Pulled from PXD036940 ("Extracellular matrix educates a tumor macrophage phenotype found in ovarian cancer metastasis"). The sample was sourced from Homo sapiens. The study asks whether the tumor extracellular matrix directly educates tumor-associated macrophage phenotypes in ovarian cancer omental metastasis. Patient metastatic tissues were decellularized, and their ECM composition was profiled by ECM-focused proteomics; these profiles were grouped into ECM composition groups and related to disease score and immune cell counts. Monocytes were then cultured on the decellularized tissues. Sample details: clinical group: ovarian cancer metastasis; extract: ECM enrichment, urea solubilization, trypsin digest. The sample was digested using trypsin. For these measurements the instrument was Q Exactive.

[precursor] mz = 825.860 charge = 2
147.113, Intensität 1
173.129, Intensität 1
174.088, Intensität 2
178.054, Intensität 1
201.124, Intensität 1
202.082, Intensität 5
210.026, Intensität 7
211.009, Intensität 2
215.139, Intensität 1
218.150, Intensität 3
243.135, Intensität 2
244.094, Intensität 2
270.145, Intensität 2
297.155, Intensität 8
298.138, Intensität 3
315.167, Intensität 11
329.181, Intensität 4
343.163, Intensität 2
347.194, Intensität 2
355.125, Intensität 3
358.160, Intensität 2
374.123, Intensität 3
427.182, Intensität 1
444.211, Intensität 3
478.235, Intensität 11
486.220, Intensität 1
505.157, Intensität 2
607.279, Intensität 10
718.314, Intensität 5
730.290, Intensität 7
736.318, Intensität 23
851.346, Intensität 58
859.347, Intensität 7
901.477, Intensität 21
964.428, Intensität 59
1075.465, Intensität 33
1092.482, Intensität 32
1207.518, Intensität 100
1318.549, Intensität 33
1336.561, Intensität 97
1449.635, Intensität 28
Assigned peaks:
  147.11 y1 +K
  218.15 y2 +A
  347.19 y3 +E
  478.24 y4 +M
  607.28 y5 +E
  736.32 y6 +E
  851.35 y7 +D
  964.43 y8 +L
  1092.48 y9 +Q
  1207.52 y10 +D
  1336.56 y11 +Q[+0.9840]
  1449.64 y12 +L
  202.08 b2 +NS
  315.17 b3 +L
  444.21 b4 +Q[+0.9840]
  201.12 y2-NH3
  329.18 y3-H2O
  718.31 y6-H2O
  1075.47 y9-NH3
  1318.55 y11-H2O
  297.16 b3-H2O
  298.14 b3-NH3
  427.18 b4-NH3
  174.09 a2
  215.14 int. LQ[+0.9840]-CO
  243.14 int. LQ[+0.9840]
  244.09 int. DQ
  358.16 int. LQ[+0.9840]D
  374.12 int. DEE
  486.22 int. LQ[+0.9840]DQ
  505.16 int. DEEM
Peptide candidates:
#1 NSLQ[+0.9840]DQLDEEMEAK, confident
Modified residues: deamidation on Q4
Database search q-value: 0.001
From protein: Myosin-11 (MYH11, P35749)
Position in protein: 1346-1359
Observed mass: 1649.705 Da